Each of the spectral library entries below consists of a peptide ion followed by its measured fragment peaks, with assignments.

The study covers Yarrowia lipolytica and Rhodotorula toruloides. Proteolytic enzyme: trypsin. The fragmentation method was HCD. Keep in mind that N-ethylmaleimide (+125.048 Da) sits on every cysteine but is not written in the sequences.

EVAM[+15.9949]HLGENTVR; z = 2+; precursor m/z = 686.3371
110.07 (Intensität 62) = imm. H
129.10 (Intensität 23)
136.08 (Intensität 52)
147.11 (Intensität 22)
155.22 (Intensität 25)
173.13 (Intensität 29)
175.12 (Intensität 79) = y1
178.32 (Intensität 100)
199.18 (Intensität 38)
201.12 (Intensität 127) = a2
229.12 (Intensität 51) = b2
251.15 (Intensität 28) = HL internal
282.14 (Intensität 38) = b3-H2O
300.15 (Intensität 45) = b3
447.19 (Intensität 36) = b4
463.24 (Intensität 179) = y8++
489.28 (Intensität 84) = y4
498.72 (Intensität 28)
504.77 (Intensität 86) = y9-CH4SO++
536.76 (Intensität 118) = y9++
540.28 (Intensität 163) = y10-CH4SO++
556.25 (Intensität 56) = a5
572.28 (Intensität 371) = y10++
584.25 (Intensität 68) = b5
618.32 (Intensität 42) = y5
621.81 (Intensität 86) = y11++
633.33 (Intensität 65) = b6-CH4SO
636.32 (Intensität 41)
645.33 (Intensität 542)
654.34 (Intensität 932) = prec-CH4SO++
668.33 (Intensität 42)
675.34 (Intensität 599) = y6
677.33 (Intensität 1000) = prec-H2O++
679.33 (Intensität 32)
697.33 (Intensität 90) = b6
754.36 (Intensität 34) = b7
788.42 (Intensität 326) = y7
915.43 (Intensität 31)
925.48 (Intensität 308) = y8
1008.52 (Intensität 71) = y9-CH4SO
1026.97 (Intensität 35)
1072.53 (Intensität 50) = y9
1079.56 (Intensität 85) = y10-CH4SO
1143.54 (Intensität 84) = y10
1145.50 (Intensität 86)
1197.56 (Intensität 40) = b11
Reliability: high, 99%

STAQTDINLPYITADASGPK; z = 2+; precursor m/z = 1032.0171
124.39 (Intensität 21)
155.28 (Intensität 19)
159.69 (Intensität 19)
172.18 (Intensität 23)
178.32 (Intensität 123)
199.15 (Intensität 23)
204.26 (Intensität 23)
220.45 (Intensität 20)
242.11 (Intensität 41) = b3-H2O
268.47 (Intensität 22)
271.64 (Intensität 30)
277.15 (Intensität 30)
301.19 (Intensität 39) = y3
445.14 (Intensität 25)
459.25 (Intensität 49) = y5
471.22 (Intensität 30) = b5-H2O
574.28 (Intensität 30) = y6
590.25 (Intensität 26)
604.25 (Intensität 55) = b6
642.29 (Intensität 53)
699.33 (Intensität 37) = b7-H2O
703.31 (Intensität 31)
717.34 (Intensität 44) = b7
727.37 (Intensität 36)
746.37 (Intensität 131) = y8
755.38 (Intensität 87)
831.39 (Intensität 43) = b8
868.46 (Intensität 139)
918.44 (Intensität 34)
926.45 (Intensität 43) = b9-H2O
944.47 (Intensität 117) = b9
1003.52 (Intensität 53)
1022.51 (Intensität 41) = y10
1093.57 (Intensität 31)
1119.57 (Intensität 1000) = y11
1232.65 (Intensität 175) = y12
1346.69 (Intensität 360) = y13
1459.78 (Intensität 88) = y14
1574.80 (Intensität 70) = y15
1675.84 (Intensität 89) = b16
Reliability: high, 99%

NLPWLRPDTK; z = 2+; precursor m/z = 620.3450
112.50 (Intensität 19)
112.51 (Intensität 13)
129.10 (Intensität 24) = y1-H2O
130.09 (Intensität 11) = y1-NH3
136.08 (Intensität 17)
147.11 (Intensität 26) = y1
155.12 (Intensität 19)
169.13 (Intensität 14)
175.12 (Intensität 11)
178.32 (Intensität 18)
183.11 (Intensität 37)
200.14 (Intensität 403) = a2
228.13 (Intensität 92) = b2
230.15 (Intensität 23) = y2-H2O
233.13 (Intensität 36)
248.16 (Intensität 220) = y2
256.14 (Intensität 19) = PW-CO internal
261.12 (Intensität 27)
284.14 (Intensität 35) = PW internal
325.19 (Intensität 22) = b3
375.69 (Intensität 21)
397.22 (Intensität 11) = LPW internal
434.24 (Intensität 11)
442.73 (Intensität 11)
460.24 (Intensität 22) = y4
497.78 (Intensität 46) = y8-H2O++
498.27 (Intensität 15) = y8-NH3++
505.75 (Intensität 27)
506.78 (Intensität 1000) = y8++
553.32 (Intensität 11) = PWLR internal
554.32 (Intensität 11) = y9-H2O++
563.33 (Intensität 41) = y9++
568.32 (Intensität 43)
570.30 (Intensität 22)
611.32 (Intensität 63)
611.83 (Intensität 46) = prec-NH3++
616.34 (Intensität 35) = y5
729.42 (Intensität 55) = y6
739.01 (Intensität 11)
750.38 (Intensität 98)
765.41 (Intensität 184) = PWLRPD internal
780.45 (Intensität 20) = b6
866.45 (Intensität 14)
884.46 (Intensität 27)
913.43 (Intensität 13)
915.51 (Intensität 73) = y7
943.46 (Intensität 17)
992.53 (Intensität 198) = b8
994.55 (Intensität 26) = y8-H2O
1010.50 (Intensität 14)
1012.56 (Intensität 764) = y8
1042.55 (Intensität 13)
1093.58 (Intensität 11) = b9
Reliability: high, 99%

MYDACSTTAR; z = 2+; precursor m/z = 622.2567
110.07 (Intensität 130)
126.90 (Intensität 76)
128.54 (Intensität 76)
129.10 (Intensität 91)
136.07 (Intensität 135) = imm. Y
157.13 (Intensität 192)
175.12 (Intensität 117) = y1
178.32 (Intensität 323)
185.13 (Intensität 225)
199.18 (Intensität 117)
222.09 (Intensität 113)
267.11 (Intensität 647) = a2
302.51 (Intensität 100)
410.14 (Intensität 141) = b3
529.77 (Intensität 134)
535.28 (Intensität 134) = y5
556.27 (Intensität 119)
572.27 (Intensität 165)
612.81 (Intensität 221)
688.32 (Intensität 134)
704.34 (Intensität 140)
763.33 (Intensität 268) = y6
834.38 (Intensität 357) = y7
856.14 (Intensität 120)
889.42 (Intensität 150)
930.45 (Intensität 130)
949.40 (Intensität 1000) = y8
1057.50 (Intensität 199)
1058.50 (Intensität 552)
1112.46 (Intensität 242) = y9
1129.51 (Intensität 149)
Reliability: high, 99%